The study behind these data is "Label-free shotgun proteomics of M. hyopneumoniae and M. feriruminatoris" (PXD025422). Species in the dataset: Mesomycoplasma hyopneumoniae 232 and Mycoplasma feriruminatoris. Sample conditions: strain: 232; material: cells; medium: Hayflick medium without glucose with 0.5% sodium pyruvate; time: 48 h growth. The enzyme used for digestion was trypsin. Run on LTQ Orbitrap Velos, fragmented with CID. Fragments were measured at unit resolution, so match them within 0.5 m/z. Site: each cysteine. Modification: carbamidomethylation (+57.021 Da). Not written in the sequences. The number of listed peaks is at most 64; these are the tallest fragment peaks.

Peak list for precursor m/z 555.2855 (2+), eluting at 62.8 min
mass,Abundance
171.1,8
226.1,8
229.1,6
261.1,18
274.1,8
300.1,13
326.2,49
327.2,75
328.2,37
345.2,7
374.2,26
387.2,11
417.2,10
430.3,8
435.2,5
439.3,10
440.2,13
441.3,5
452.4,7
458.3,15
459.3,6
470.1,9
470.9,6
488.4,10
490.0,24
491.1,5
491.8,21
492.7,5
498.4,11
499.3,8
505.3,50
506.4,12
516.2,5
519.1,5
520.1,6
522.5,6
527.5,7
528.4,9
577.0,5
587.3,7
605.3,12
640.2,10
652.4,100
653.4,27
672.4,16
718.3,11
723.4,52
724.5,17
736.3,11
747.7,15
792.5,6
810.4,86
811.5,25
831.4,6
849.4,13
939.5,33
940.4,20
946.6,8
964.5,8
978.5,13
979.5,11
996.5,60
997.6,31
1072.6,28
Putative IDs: {"IGESAFMLNK": 0.99}
Chemical formula: C49H80N12O15S
Precursor error: -2.0 ppm
Bond coverage: 8 of 9
Source protein: Leucine-rich repeat domain-containing protein (mhp254, Q601E8)
Protein positions: 60-69
Protein's organism: Mesomycoplasma hyopneumoniae
Observed mass: 1108.556 Da
Peak assignments: {"171.1": "b2", "261.1": "y2", "300.1": "b3", "327.2": "y5++", "374.2": "y3", "387.2": "b4", "430.3": "a5", "440.2": "b5-H2O", "458.3": "b5", "459.3": "b5 isotope", "470.1": "y8++", "505.3": "y4", "506.4": "y4 isotope", "587.3": "b6-H2O", "605.3": "b6", "652.4": "y5", "653.4": "y5 isotope", "718.3": "b7-H2O", "723.4": "y6", "724.5": "y6 isotope", "736.3": "b7", "792.5": "y7-H2O", "810.4": "y7", "811.5": "y7 isotope", "831.4": "b8-H2O", "849.4": "b8", "939.5": "y8", "940.4": "y8 isotope", "996.5": "y9", "997.6": "y9 isotope"}